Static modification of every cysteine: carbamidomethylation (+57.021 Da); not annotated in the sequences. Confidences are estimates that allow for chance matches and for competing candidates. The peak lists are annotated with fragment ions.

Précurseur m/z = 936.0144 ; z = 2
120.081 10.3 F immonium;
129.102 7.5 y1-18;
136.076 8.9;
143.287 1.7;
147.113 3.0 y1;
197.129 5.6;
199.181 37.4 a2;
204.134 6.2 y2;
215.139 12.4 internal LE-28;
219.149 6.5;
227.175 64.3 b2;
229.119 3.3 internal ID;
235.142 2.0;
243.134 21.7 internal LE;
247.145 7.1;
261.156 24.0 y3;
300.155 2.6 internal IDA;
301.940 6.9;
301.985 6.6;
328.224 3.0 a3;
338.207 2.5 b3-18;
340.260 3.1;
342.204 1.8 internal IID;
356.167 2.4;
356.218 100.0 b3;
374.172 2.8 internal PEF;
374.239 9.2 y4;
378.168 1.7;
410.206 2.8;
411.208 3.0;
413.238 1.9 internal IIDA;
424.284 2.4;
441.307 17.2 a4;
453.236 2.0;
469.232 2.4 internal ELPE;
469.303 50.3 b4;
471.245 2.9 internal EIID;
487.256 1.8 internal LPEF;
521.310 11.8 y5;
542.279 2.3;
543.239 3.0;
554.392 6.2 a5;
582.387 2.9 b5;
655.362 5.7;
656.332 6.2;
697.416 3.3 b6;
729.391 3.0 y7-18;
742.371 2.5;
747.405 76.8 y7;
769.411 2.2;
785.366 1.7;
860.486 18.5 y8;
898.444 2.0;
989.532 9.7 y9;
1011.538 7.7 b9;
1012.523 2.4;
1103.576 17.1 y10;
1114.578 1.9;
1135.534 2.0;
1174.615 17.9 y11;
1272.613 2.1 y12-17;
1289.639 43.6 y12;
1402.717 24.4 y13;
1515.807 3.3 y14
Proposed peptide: LLEIIDANELPEFLGGK - high, 99%
Mods: none
Molecular formula: C86H139N19O27
Monoisotopic mass: 1870.0088 Da
Precursor error: +2.9 ppm
Matched intensity: 87%
Backbone bonds with an ion: 14 of 16
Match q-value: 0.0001
Precursor neutral mass: 1870.014 Da
Stretches of unproven order: P11-E12

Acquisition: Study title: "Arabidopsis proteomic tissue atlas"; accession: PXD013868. The material is from Arabidopsis thaliana. The sample: strain: Columbia-0; genotype: wild type. Enzyme: trypsin. Instrument and fragmentation method: Q Exactive HF, HCD.